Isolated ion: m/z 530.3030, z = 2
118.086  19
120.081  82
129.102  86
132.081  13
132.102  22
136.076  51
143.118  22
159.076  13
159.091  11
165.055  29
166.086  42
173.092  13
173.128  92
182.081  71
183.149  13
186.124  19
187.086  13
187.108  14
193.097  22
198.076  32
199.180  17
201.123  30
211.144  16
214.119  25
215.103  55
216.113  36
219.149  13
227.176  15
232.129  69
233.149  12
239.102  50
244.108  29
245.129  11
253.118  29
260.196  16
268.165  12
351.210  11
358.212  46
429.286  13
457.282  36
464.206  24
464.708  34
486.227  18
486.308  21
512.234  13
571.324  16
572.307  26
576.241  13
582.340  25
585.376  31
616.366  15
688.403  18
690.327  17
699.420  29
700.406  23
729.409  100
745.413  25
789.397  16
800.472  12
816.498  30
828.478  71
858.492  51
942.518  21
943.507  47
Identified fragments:
| m/z | ion |
|---|---|
| 118.086 | y1 +V |
| 232.129 | y2 +N |
| 688.403 | y6 |
| 816.498 | y7 +K |
| 244.108 | b2 +GW |
| 582.340 | b5 +KPL |
| 729.409 | b6 +F |
| 828.478 | b7 +V |
| 942.518 | b8 +N |
| 214.119 | y2-H2O |
| 215.103 | y2-NH3 |
| 216.113 | a2 |
| 358.212 | internal PLF |
| 457.282 | internal PLFV |
| 486.308 | internal KPLF |
| 571.324 | internal PLFVN |
| 120.081 | imm. F |
| 159.091 | imm. W |
Peptide: GWKPLFVNV
Chance of being right: 99%
Not ruled out: none
Modified residues: none; Molecular formula: C53H78N12O11; Monoisotopic mass: 1058.5913 Da; Share of listed intensity explained: 37%; Backbone bonds with an ion: 6 of 8; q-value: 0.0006; Precursor neutral mass: 1058.591 Da; Stretches of unproven order: G1-W2, P4-L5

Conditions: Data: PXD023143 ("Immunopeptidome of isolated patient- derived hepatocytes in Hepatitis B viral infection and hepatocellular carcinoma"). Species of origin: Homo sapiens. Conditions of this sample: extract: HLA-I bound peptides (immunoprecipitation). No protease was used to prepare these peptides. Fragment spectra were generated by HCD and measured on Orbitrap Fusion Lumos.